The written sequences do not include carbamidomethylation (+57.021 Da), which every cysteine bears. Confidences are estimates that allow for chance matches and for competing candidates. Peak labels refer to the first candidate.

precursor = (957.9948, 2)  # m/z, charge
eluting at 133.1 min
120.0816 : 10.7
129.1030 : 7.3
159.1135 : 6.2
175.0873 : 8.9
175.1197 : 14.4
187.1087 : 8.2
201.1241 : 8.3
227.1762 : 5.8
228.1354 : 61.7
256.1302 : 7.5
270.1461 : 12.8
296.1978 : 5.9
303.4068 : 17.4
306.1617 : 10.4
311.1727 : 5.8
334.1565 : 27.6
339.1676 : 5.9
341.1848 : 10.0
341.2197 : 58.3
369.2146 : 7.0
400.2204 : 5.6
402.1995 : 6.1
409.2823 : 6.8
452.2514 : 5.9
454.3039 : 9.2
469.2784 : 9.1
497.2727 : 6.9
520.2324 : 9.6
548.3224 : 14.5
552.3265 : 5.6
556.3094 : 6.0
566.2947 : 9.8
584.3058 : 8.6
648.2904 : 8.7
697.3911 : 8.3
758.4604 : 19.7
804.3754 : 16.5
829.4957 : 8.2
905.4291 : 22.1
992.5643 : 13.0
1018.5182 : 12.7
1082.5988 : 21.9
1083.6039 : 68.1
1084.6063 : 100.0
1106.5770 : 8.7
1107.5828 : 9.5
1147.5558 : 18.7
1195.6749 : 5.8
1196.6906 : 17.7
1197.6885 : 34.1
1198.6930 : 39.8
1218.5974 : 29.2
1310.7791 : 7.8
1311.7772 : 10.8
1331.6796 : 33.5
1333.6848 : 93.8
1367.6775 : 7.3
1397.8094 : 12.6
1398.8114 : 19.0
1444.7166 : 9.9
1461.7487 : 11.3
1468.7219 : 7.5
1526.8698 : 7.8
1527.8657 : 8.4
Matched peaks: [(129.1030, "a2"), (175.1197, "y1"), (341.1848, "b4"), (520.2324, "y5"), (556.3094, "a7"), (566.2947, "b7-18"), (584.3058, "b7"), (648.2904, "y6"), (697.3911, "b8"), (804.3754, "y8"), (905.4291, "y9"), (1018.5182, "y10"), (1147.5558, "y11"), (1218.5974, "y12"), (1331.6796, "y13")]
ID: GVSPSGVLAELTGVQGGCAR [almost certain, 99%]
PTMs: only the fixed ones
Chemical formula: C79H135N25O28S
Backbone bonds with an ion: 10 of 19
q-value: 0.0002
Cleavage: one end was not made by the enzyme
Stretches of unproven order: G1-P4, S5-V7, G13-V14, G16-A19

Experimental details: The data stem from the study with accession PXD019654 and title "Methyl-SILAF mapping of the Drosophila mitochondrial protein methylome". The material is from Drosophila melanogaster. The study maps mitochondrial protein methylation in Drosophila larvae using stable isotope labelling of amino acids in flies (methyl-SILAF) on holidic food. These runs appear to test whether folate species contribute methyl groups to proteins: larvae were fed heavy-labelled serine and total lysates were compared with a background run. Proteolytic enzyme: trypsin. Fragmented by HCD.